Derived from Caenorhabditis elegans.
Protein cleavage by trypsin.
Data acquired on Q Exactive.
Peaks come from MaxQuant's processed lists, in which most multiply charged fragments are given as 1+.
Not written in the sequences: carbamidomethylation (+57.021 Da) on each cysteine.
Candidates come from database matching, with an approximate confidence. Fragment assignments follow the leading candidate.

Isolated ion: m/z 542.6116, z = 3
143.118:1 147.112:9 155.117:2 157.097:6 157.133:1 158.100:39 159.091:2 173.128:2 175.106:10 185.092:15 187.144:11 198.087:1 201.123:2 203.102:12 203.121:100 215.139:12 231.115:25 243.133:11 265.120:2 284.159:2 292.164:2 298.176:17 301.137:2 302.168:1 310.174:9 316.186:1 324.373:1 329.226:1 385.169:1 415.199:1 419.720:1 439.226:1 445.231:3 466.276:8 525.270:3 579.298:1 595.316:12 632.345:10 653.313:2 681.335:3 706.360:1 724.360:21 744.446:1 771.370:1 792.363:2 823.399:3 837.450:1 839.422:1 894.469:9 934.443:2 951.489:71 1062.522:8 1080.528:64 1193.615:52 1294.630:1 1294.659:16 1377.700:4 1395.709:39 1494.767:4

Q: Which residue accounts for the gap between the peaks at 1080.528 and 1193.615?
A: With a residue mass of 113.084, leucine or isoleucine (L/I) matches the gap of 113.087.

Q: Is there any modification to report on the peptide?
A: The answer is no.

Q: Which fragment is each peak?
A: 147.112 -> y(1), 173.128 -> internal VT-CO, 175.106 -> internal TT-CO, 185.092 -> internal TT-H2O, 187.144 -> internal TL-CO, 201.123 -> internal VT, 203.102 -> internal TT, 203.121 -> a(2), 215.139 -> internal TL, 231.115 -> b(2), 243.133 -> internal LE, 284.159 -> internal VTT-H2O, 298.176 -> internal TTL-H2O, 302.168 -> internal VTT, 316.186 -> internal TTL, 415.199 -> b(4)-H2O, 439.226 -> y(7)-NH3 2+, 445.231 -> internal TTLE, 466.276 -> y(3), 595.316 -> y(4), 724.360 -> y(5), 771.370 -> b(8)-H2O, 837.450 -> y(6), 894.469 -> y(7), 951.489 -> y(8), 1062.522 -> y(9)-H2O, 1080.528 -> y(9), 1193.615 -> y(10), 1294.659 -> y(11), 1377.700 -> y(12)-H2O, 1395.709 -> y(12), 1494.767 -> y(13)

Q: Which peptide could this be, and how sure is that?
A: MVTTLEGGLEEYRK
Probability correct: 98%

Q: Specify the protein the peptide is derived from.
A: ABC transporter domain-containing protein (abcf-3, Q20306), residues 689 to 702.

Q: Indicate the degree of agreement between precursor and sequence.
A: theoretical_mz=542.6116; error=-0.1 ppm.

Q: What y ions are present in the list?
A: y1, y3, y4, y5, y6, y7, y8, y9, y10, y11, y12 and y13.

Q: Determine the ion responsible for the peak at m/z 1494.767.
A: Peak at m/z 1494.767, assigned y(13): the last 13 residues (VTTLEGGLEEYRK), charge 1+.